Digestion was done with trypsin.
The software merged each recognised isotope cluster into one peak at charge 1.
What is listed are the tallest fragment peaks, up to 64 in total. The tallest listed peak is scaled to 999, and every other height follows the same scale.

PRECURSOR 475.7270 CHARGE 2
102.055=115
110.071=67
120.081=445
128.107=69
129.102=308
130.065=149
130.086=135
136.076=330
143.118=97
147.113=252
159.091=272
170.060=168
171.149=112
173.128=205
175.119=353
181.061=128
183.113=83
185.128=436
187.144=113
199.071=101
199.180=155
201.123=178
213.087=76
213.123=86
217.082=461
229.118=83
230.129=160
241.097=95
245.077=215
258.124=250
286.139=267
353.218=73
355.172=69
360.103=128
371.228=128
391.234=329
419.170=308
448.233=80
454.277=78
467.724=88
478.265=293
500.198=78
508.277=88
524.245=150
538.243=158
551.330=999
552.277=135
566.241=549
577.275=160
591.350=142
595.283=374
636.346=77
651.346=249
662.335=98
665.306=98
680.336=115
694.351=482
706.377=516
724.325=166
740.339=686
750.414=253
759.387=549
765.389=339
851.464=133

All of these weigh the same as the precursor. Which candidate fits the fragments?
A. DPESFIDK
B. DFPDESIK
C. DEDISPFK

Candidate C. How many b and y ions does each candidate match? 2 for A, 1 for B and 7 for C.

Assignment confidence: 99%
Annotated peaks: 147.11 -> y1 | 391.23 -> y3 | 478.27 -> y4 | 591.35 -> y5 | 706.38 -> y6 | 245.08 -> b2 | 360.10 -> b3 | 129.10 -> y1-H2O | 130.09 -> y1-NH3 | 217.08 -> a2 | 102.06 -> imm E | 120.08 -> imm F